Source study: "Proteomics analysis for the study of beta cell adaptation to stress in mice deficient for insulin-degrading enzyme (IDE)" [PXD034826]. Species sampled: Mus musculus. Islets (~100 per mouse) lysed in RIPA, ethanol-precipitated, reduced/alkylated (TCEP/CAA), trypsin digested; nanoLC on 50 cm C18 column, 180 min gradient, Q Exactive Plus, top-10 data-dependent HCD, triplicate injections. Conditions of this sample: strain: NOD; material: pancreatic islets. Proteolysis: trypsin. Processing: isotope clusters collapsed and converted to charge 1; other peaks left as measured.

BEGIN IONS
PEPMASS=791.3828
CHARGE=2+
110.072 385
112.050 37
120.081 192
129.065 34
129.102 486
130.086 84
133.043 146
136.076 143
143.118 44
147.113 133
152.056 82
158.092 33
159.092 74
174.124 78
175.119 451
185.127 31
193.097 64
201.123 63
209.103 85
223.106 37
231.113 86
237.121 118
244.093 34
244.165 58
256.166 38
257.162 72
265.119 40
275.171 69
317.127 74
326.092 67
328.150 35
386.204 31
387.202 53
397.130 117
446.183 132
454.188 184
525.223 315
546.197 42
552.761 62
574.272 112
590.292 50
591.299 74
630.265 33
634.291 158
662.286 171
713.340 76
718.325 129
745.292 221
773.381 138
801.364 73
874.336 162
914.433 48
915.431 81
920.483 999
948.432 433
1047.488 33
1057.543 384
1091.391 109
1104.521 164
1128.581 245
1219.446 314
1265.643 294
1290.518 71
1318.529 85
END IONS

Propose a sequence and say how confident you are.
[Carbamidomethyl]-VC[Carbamidomethyl]HAHPTLSEAFR
Chance of being right: 85%

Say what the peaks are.
y1 (175.12), y8 (920.48), y9 (1057.54), y10 (1128.58), y11 (1265.64), y12 2+ (713.34), b2 (317.13), b3 (454.19), b4 (525.22), b5 (662.29), y1-NH3 (158.09), a1 (129.10), a5 (634.29), LS internal (201.12), HA internal (209.10), imm H (110.07), imm F (120.08), imm C(cam) (133.04)

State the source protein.
Dihydrolipoyl dehydrogenase, mitochondrial (Dld, O08749), residues 483 to 495.

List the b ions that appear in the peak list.
b2, b3, b4 and b5.

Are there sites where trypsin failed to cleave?
Missed cleavages: none.

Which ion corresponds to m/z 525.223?
For m/z 525.223, the assignment is b4: the first 4 residues (VCHA), charge 1+.